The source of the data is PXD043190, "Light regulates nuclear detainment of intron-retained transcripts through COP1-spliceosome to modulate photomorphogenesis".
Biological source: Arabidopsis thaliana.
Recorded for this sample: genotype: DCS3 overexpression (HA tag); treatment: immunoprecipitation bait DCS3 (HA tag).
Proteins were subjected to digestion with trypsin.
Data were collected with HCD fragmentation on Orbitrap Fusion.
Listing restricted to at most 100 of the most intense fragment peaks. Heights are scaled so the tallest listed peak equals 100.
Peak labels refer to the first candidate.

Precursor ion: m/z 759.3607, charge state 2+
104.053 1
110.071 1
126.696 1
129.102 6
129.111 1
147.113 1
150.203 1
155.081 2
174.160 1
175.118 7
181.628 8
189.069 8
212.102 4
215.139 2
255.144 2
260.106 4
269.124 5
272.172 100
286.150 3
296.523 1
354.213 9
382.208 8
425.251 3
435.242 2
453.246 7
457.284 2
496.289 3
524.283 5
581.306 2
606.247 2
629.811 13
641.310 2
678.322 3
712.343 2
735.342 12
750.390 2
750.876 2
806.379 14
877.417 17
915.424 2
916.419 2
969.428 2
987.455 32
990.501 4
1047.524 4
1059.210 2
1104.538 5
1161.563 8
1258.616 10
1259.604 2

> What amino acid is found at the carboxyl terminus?
It is arginine (R).

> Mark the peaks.
175.118 y1, 272.172 y2, 678.322 y5, 735.342 y6, 806.379 y7, 877.417 y8, 990.501 y9, 1047.524 y10, 1104.538 y11, 1161.563 y12, 1258.616 y13, 629.811 y13^2, 189.069 b2, 260.106 b3, 641.310 b8, 712.343 b9, 255.144 y2-NH3, 155.081 internal PG, 212.102 internal PGG, 269.124 internal PGGG, 382.208 internal PGGGL, 453.246 internal PGGGLA, 104.053 immonium M

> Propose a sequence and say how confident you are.
MGAPGGGLAAGYQDPR (prob. 99%)

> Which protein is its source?
YTH domain-containing protein ECT2 (ECT2, Q9LJE5), residues 227 to 242 (other genes whose proteins hold it: 1).

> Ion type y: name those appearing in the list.
y1, y2, y5, y6, y7, y8, y9, y10, y11, y12 and y13.